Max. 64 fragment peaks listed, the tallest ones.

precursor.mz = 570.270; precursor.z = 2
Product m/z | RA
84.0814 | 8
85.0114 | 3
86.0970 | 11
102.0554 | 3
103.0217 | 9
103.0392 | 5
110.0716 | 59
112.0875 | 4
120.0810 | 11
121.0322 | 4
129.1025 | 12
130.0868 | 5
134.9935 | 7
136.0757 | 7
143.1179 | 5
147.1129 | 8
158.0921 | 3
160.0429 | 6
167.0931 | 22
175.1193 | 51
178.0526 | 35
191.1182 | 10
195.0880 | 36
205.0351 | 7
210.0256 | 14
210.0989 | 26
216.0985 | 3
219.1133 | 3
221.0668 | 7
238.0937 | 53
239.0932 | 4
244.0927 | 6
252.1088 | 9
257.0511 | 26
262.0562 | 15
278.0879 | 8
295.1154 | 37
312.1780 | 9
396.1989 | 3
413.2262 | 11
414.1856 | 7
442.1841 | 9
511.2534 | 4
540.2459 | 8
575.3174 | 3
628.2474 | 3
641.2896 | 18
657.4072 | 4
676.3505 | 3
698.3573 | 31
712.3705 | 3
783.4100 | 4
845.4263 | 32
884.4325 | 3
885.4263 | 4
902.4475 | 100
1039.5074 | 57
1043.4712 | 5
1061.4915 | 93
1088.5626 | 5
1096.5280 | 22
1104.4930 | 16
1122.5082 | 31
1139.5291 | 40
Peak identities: y1 (175.1193); y2 (312.1780); y3 (413.2262); y6 (698.3573); y7 (845.4263); y8 (902.4475); y9 (1039.5074); b2 (238.0937); b3 (295.1154); b4 (442.1841); b6 (628.2474); y1-NH3 (158.0921); y3-NH3 (396.1989); y8-H2O (884.4325); y8-NH3 (885.4263); y9-H2O 2+ (511.2534); a2 (210.0989); a4 (414.1856); precursor (1139.5291); internal-HG-CO (167.0931); internal-HG (195.0880); imm E (102.0554); imm H (110.0716); imm R-NH3 (112.0875); imm F (120.0810)
Likeliest peptide: [Carbamyl]-GHGFEGVTHR (prob. 75%); something else (prob. 25%)
Precursor neutral mass: 1138.525 Da

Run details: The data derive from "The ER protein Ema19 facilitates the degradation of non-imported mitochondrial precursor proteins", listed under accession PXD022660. The study covers Chlamydomonas reinhardtii and Saccharomyces cerevisiae. The enzyme used for digestion was trypsin. The peptides were measured on Q Exactive HF. The software merged each recognised isotope cluster into one peak at charge 1.